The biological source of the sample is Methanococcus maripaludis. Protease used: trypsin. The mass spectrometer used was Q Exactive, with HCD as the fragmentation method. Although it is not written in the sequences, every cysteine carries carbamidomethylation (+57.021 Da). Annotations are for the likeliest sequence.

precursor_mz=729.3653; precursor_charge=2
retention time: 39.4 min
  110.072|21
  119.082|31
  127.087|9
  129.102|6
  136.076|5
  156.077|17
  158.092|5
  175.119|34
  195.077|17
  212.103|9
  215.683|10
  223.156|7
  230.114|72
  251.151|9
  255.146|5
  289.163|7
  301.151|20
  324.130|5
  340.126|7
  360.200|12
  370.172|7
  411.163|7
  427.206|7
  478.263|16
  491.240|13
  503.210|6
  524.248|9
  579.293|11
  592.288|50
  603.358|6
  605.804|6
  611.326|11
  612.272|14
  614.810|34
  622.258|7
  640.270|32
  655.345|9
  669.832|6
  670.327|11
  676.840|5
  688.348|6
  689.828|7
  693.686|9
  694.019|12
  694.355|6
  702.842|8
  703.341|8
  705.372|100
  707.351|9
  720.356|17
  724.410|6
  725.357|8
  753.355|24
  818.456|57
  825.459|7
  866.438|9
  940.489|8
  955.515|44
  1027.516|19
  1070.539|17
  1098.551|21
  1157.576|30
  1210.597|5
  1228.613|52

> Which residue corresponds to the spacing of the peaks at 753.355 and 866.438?
The observed gap, 113.083, agrees with the residue mass of leucine or isoleucine (L/I), 113.084.

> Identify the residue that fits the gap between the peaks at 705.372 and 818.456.
The gap is 113.084, which matches leucine or isoleucine (L/I), residue mass 113.084.

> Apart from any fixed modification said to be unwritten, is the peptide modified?
No, there is none to report.

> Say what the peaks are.
- y1, 175.119
- y2, 289.163
- y3, 360.200
- y4, 491.240
- y5, 592.288
- y6, 705.372
- y7, 818.456
- y8, 955.515
- y8(2+), 478.263
- y9, 1070.539
- y10, 1157.576
- y10(2+), 579.293
- y11, 1228.613
- y11(2+), 614.810
- b2, 230.114
- b3, 301.151
- b5, 503.210
- b6, 640.270
- b7, 753.355
- b8, 866.438
- y1-NH3, 158.092
- y6-NH3, 688.348
- y11-H2O, 1210.597
- y11-H2O(2+), 605.804
- y12-H2O(2+), 669.832
- y12-NH3(2+), 670.327
- b2-H2O, 212.103
- b4-H2O, 370.172
- b6-H2O, 622.258
- a6, 612.272
- a7, 725.357
- p-H2O(2+), 720.356
- HI-CO internal, 223.156
- HI internal, 251.151
- SDH internal, 340.126
- ASDH internal, 411.163
- imm(H), 110.072

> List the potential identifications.
TQASDHIITMANR (high)

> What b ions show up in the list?
b2, b3, b5, b6, b7 and b8.